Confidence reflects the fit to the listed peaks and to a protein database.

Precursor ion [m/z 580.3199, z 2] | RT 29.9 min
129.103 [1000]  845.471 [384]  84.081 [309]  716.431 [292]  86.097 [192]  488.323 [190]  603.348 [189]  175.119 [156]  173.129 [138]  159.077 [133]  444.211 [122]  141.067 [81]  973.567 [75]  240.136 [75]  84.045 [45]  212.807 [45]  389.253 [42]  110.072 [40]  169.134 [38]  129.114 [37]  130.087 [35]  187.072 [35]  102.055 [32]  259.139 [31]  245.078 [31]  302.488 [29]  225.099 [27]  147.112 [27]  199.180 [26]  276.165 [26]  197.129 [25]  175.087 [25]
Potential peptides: {"GEKELDVLTR": "99%"}
Mods: none
Elemental formula: C49H86N14O18
Bonds covered: 8 of 9
Precursor neutral mass: 1158.625 Da
What each peak is:
84.045	E-18 immonium
84.081	K-17 immonium
86.097	L/I immonium
102.055	E immonium
129.114	R immonium
159.077	a2
175.119	y1
187.072	b2
259.139	y2-17
276.165	y2
389.253	y3
444.211	b4
488.323	y4
603.348	y5
716.431	y6
845.471	y7
973.567	y8

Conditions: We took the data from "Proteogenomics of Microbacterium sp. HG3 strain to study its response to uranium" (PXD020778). Organism: Microbacterium sp. The sample: strain: HG3. Enzymatic digestion was performed using trypsin. Instrument = Q Exactive HF.